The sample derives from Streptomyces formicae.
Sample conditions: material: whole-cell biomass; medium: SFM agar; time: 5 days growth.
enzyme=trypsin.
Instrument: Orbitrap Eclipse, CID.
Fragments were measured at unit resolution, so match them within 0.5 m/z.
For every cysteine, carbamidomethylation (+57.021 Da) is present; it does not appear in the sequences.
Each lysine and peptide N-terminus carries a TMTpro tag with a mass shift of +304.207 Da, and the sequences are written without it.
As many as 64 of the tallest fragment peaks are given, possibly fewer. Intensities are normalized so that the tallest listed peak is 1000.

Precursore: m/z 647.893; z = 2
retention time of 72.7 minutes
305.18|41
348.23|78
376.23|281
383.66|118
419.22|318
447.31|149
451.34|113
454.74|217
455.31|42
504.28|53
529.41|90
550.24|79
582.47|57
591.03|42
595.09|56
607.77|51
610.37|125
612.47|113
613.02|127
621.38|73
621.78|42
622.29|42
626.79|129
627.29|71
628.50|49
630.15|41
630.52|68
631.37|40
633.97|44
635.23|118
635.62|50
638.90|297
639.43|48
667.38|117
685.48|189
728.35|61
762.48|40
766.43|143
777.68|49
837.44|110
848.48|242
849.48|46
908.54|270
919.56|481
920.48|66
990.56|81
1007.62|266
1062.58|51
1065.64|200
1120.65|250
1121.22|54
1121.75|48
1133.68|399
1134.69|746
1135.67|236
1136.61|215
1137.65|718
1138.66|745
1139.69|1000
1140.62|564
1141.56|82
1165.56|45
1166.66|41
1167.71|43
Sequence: AAYGVAAVLR
Match probability: 99%
Formula: C53[13C]7H100N14[15N]2O15
Monoisotopic mass: 1293.7730 Da
Backbone bonds with an ion: 9 of 9
Species: Streptomyces formicae
Measured neutral mass: 1293.771 Da
Order taken from the database: none
Marked peaks: a1 348.23, b1 376.23, a2 419.22, b2 447.31, y5 529.41, a3 582.47, b3 610.37, prec-H2O++ 638.90, b4 667.38, y7 685.48, b5 766.43, b6 837.44, y8 848.48, y8 13C 849.48, b7 908.54, y9 919.56, y9 13C 920.48, b8 1007.62, b9 1120.65